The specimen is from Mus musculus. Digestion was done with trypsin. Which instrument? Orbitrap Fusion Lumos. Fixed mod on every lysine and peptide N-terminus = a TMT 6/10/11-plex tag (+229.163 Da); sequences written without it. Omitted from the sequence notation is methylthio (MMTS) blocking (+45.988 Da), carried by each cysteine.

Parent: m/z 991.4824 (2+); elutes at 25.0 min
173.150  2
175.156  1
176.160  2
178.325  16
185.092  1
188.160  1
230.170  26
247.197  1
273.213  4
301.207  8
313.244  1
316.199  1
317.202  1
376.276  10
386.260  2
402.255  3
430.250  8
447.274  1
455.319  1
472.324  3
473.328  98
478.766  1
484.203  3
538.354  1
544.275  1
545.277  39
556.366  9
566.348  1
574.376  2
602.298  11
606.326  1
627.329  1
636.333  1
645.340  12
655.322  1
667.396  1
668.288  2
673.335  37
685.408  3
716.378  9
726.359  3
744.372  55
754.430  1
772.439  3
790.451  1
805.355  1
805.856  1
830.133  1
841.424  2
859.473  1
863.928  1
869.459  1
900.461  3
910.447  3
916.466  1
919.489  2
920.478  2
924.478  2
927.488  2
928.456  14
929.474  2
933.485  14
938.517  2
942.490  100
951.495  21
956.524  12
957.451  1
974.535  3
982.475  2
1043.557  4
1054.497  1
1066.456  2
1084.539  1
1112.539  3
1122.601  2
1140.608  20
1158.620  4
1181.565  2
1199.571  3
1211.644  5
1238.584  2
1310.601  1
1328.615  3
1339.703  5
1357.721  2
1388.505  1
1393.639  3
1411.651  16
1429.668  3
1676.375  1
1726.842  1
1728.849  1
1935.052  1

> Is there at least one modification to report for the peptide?
Yes, as follows: phosphorylation on T13.

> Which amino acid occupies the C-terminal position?
Lysine, written K.

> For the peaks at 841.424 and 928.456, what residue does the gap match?
The interval measures 87.032 and matches serine (S), residue mass 87.032.

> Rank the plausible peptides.
AEDGAAPSPSSET[+79.9663]PK, confident, 99%

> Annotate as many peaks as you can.
376.276 y1 +K, 473.328 y2 +P, 957.451 y6, 1054.497 y7 +P, 1238.584 y9 +PS, 655.322 y10++ +A, 301.207 b1 +A, 430.250 b2 +E, 545.277 b3 +D, 602.298 b4 +G, 673.335 b5 +A, 744.372 b6 +A, 841.424 b7 +P, 928.456 b8 +S, 1112.539 b10 +PS, 1199.571 b11 +S, 1328.615 b12 +E, 455.319 y2-H2O, 556.366 y3-H3PO4, 636.333 y3-H2O, 685.408 y4-H3PO4, 772.439 y5-H3PO4, 859.473 y6-H3PO4, 956.524 y7-H3PO4, 478.766 y7-H3PO4++, 1043.557 y8-H3PO4, 1140.608 y9-H3PO4, 1211.644 y10-H3PO4, 606.326 y10-H3PO4++, 1339.703 y12-H3PO4, 726.359 b6-H2O, 910.447 b8-H2O, 1181.565 b11-H2O, 1310.601 b12-H2O, 1411.651 b13-H3PO4, 273.213 a1, 402.255 a2, 645.340 a5, 716.378 a6, 900.461 a8, 1084.539 a10, 942.490 prec-H3PO4++, 982.475 prec-H2O++, 185.092 internal PS, 230.170 intact tag

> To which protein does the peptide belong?
Myristoylated alanine-rich C-kinase substrate (Marcks, P26645), residues 131 to 145.

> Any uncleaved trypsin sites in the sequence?
Missed sites: 0.

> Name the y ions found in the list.
y1, y2, y6, y7, y9 and y10.

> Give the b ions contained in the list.
b1, b2, b3, b4, b5, b6, b7, b8, b10, b11 and b12.